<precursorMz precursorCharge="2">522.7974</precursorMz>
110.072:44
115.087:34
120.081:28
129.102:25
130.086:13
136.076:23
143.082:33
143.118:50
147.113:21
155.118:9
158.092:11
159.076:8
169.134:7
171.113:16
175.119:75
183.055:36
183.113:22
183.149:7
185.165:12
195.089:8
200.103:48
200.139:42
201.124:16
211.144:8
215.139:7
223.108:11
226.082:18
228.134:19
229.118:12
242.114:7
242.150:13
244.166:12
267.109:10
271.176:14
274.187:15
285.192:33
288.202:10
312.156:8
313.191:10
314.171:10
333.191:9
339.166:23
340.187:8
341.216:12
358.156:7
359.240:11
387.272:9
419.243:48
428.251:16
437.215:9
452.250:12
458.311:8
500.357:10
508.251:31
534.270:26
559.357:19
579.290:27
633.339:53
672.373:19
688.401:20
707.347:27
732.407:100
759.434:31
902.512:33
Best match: AAGIVVDMIR
P(correct): 50%
Next best: AAGLVVDMIR [50%]
The I/L forms fit the peaks equally well.
Observed mass: 1043.580 Da
Interpreted peaks (top candidate):
732.41 y6
175.12 y1
633.34 y5
200.10 b3
419.24 y3
115.09 a2
143.08 b2
902.51 y8
285.19 a4
534.27 y4
271.18 y2-NH3
242.15 int AGI
341.22 int AGIV
158.09 y1-NH3
314.17 int VVD
313.19 b4
288.20 y2

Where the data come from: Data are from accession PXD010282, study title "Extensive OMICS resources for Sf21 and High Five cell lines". Organisms in this study: Spodoptera frugiperda and Trichoplusia ni. The sample: strain: Sf21; material: cells; extract: tryptic peptides, high pH reversed-phase prefractionated; method: MaxQuant Andromeda peak list, HCD FTMS. Protease: trypsin. Processing: isotope clusters collapsed and converted to charge 1; other peaks left as measured.